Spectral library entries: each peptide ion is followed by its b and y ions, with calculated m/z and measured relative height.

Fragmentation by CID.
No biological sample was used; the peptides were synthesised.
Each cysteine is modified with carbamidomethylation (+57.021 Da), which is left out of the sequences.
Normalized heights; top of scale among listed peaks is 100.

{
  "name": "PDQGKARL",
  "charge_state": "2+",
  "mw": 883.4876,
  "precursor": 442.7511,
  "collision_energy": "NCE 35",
  "mz_values": [213.087, 244.171, 272.682, 288.203, 336.711, 341.146, 359.240, 377.204, 394.225, 398.167, 487.335, 526.262, 544.357, 597.299, 672.415, 787.442],
  "intensity_values": [33, 2, 2, 7, 100, 29, 33, 53, 51, 11, 11, 9, 60, 4, 56, 16],
  "annotation": ["b2", "y4²⁺", "y5²⁺", "y2", "y6²⁺", "b3", "y3", "b7²⁺", "y7²⁺", "b4", "y4", "b5", "y5", "b6", "y6", "y7"]
}

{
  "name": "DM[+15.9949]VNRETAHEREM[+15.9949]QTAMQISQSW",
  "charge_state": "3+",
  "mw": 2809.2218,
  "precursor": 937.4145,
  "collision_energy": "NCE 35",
  "mz_values": [292.129, 420.188, 507.220, 600.259, 620.304, 632.282, 678.310, 742.831, 748.362, 761.325, 816.349, 862.372, 870.888, 879.403, 880.378, 966.420, 974.936, 1031.941, 1051.488, 1070.468, 1089.981, 1095.970, 1152.512, 1179.546, 1196.028, 1260.057, 1303.573],
  "intensity_values": [5, 1, 6, 2, 4, 1, 2, 5, 5, 2, 5, 3, 5, 10, 8, 20, 2, 33, 3, 2, 1, 51, 100, 2, 24, 42, 4],
  "annotation": ["y2", "y3", "y4", "b10²⁺", "y5", "b5", "b11²⁺", "b12²⁺", "y6", "b6", "b13²⁺", "b7", "y14²⁺", "y7", "b14²⁺", "b16²⁺", "y16²⁺", "b17²⁺", "y9", "b9", "y18²⁺", "b18²⁺", "b19²⁺", "y10", "b20²⁺", "b21²⁺", "b22²⁺"]
}

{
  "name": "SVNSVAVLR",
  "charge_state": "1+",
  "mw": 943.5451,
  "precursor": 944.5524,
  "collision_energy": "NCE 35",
  "mz_values": [288.203, 301.151, 387.271, 388.183, 458.309, 487.251, 557.377, 558.288, 644.409, 657.357, 758.452, 770.441, 857.520],
  "intensity_values": [17, 52, 31, 34, 59, 31, 76, 79, 100, 52, 45, 17, 14],
  "annotation": ["y2", "b3", "y3", "b4", "y4", "b5", "y5", "b6", "y6", "b7", "y7", "b8", "y8"]
}

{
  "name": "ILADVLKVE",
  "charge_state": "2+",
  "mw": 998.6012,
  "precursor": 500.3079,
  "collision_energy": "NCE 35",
  "mz_values": [148.060, 227.175, 247.129, 298.213, 375.224, 387.224, 413.239, 426.781, 443.766, 488.308, 512.308, 587.376, 625.392, 702.403, 753.487, 773.440, 852.555, 886.524],
  "intensity_values": [4, 38, 11, 9, 16, 2, 9, 2, 1, 31, 13, 9, 16, 19, 12, 100, 18, 5],
  "annotation": ["y1", "b2", "y2", "b3", "y3", "y7²⁺", "b4", "b8²⁺", "y8²⁺", "y4", "b5", "y5", "b6", "y6", "b7", "y7", "b8", "y8"]
}

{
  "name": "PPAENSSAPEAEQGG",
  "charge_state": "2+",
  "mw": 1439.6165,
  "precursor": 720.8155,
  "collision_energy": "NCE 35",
  "mz_values": [261.119, 390.162, 395.193, 461.199, 509.235, 596.267, 683.299, 687.294, 754.337, 758.332, 845.364, 932.396, 980.432, 1051.469, 1175.481, 1180.512],
  "intensity_values": [4, 3, 1, 5, 2, 2, 41, 82, 100, 7, 2, 2, 12, 17, 1, 17],
  "annotation": ["y3", "y4", "b4", "y5", "b5", "b6", "b7", "y7", "b8", "y8", "y9", "y10", "b10", "b11", "y12", "b12"]
}

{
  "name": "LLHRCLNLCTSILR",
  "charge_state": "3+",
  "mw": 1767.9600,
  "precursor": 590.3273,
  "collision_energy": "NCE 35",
  "mz_values": [175.119, 227.175, 288.203, 295.187, 340.687, 364.234, 375.202, 397.229, 401.287, 431.744, 454.250, 488.319, 510.792, 520.335, 545.308, 641.331, 680.366, 684.847, 703.374, 741.389, 749.397, 771.903, 793.450, 797.931, 828.445, 862.482, 907.493, 976.524, 1020.577],
  "intensity_values": [3, 5, 5, 1, 8, 6, 8, 21, 6, 8, 58, 30, 68, 5, 17, 9, 3, 4, 36, 5, 53, 100, 5, 4, 6, 18, 9, 9, 6],
  "annotation": ["y1", "b2", "y2", "y5²⁺", "b5²⁺", "b3", "y6²⁺", "b6²⁺", "y3", "y7²⁺", "b7²⁺", "y4", "b8²⁺", "b4", "y9²⁺", "b10²⁺", "b5", "b11²⁺", "y11²⁺", "b12²⁺", "y6", "y12²⁺", "b6", "b13²⁺", "y13²⁺", "y7", "b7", "y8", "b8"]
}

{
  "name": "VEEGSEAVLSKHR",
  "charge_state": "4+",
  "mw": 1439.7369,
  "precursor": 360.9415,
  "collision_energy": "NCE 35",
  "mz_values": [156.593, 175.119, 229.118, 247.157, 264.156, 270.836, 312.178, 313.851, 320.698, 342.861, 370.232, 404.883, 405.751, 415.182, 447.897, 470.272, 502.214, 513.788, 527.305, 631.257, 702.294],
  "intensity_values": [1, 2, 21, 6, 3, 17, 6, 3, 27, 9, 50, 3, 100, 12, 3, 44, 7, 1, 2, 9, 3],
  "annotation": ["y2²⁺", "y1", "b2", "y6³⁺", "y4²⁺", "y7³⁺", "y2", "y8³⁺", "y5²⁺", "y9³⁺", "y6²⁺", "y11³⁺", "y7²⁺", "b4", "y12³⁺", "y8²⁺", "b5", "y9²⁺", "y4", "b6", "b7"]
}

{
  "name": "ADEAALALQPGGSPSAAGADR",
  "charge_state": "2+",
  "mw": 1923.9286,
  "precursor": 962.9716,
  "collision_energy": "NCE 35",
  "mz_values": [418.204, 489.242, 571.272, 642.309, 744.363, 755.393, 769.900, 831.396, 883.452, 888.417, 945.438, 1042.491, 1094.548, 1170.550, 1181.580, 1283.634, 1354.671, 1507.739],
  "intensity_values": [1, 1, 4, 13, 9, 26, 3, 3, 28, 3, 3, 100, 1, 17, 5, 9, 5, 1],
  "annotation": ["y4", "y5", "b6", "b7", "y8", "b8", "y17²⁺", "y9", "b9", "y10", "y11", "y12", "b12", "y13", "b13", "y14", "y15", "b17"]
}

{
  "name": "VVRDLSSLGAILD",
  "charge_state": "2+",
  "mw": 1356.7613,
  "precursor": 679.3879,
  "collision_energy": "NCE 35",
  "mz_values": [247.129, 355.245, 360.213, 431.250, 464.267, 470.272, 488.271, 499.785, 556.327, 580.320, 583.356, 601.356, 612.869, 670.388, 688.388, 757.420, 775.420, 870.504, 888.504, 927.526, 998.563, 1003.531, 1111.647, 1159.632],
  "intensity_values": [16, 14, 6, 2, 3, 3, 19, 18, 89, 6, 11, 10, 100, 49, 3, 9, 5, 47, 1, 7, 40, 3, 70, 3],
  "annotation": ["y2", "b3", "y3", "y4", "b9²⁺", "b4", "y5", "b10²⁺", "b11²⁺", "y11²⁺", "b5", "y6", "b12²⁺", "b6", "y7", "b7", "y8", "b8", "y9", "b9", "b10", "y10", "b11", "y11"]
}

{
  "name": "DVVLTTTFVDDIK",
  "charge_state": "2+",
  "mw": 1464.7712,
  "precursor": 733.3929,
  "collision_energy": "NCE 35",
  "mz_values": [215.103, 260.197, 314.171, 375.224, 427.255, 490.251, 528.303, 576.811, 589.319, 626.345, 629.350, 675.879, 837.435, 877.467, 938.483, 976.535, 1039.531, 1091.562, 1152.615, 1206.589, 1251.683, 1319.673],
  "intensity_values": [8, 7, 35, 10, 28, 32, 23, 4, 28, 67, 8, 6, 43, 10, 58, 20, 100, 9, 60, 6, 14, 20],
  "annotation": ["b2", "y2", "b3", "y3", "b4", "y4", "b5", "y10²⁺", "y5", "y11²⁺", "b6", "y12²⁺", "y7", "b8", "y8", "b9", "y9", "b10", "y10", "b11", "y11", "b12"]
}

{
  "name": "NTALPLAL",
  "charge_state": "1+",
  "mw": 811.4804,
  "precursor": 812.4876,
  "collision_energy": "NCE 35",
  "mz_values": [287.135, 400.219, 413.276, 497.272, 526.360, 597.397, 610.356, 681.393],
  "intensity_values": [3, 8, 100, 3, 10, 4, 15, 43],
  "annotation": ["b3", "b4", "y4", "b5", "y5", "y6", "b6", "b7"]
}

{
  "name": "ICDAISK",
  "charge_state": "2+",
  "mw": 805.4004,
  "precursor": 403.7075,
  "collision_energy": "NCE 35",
  "mz_values": [147.113, 234.145, 274.122, 347.229, 389.149, 418.266, 460.186, 533.293, 573.270, 660.302, 693.324],
  "intensity_values": [2, 10, 30, 11, 7, 9, 7, 100, 5, 1, 85],
  "annotation": ["y1", "y2", "b2", "y3", "b3", "y4", "b4", "y5", "b5", "b6", "y6"]
}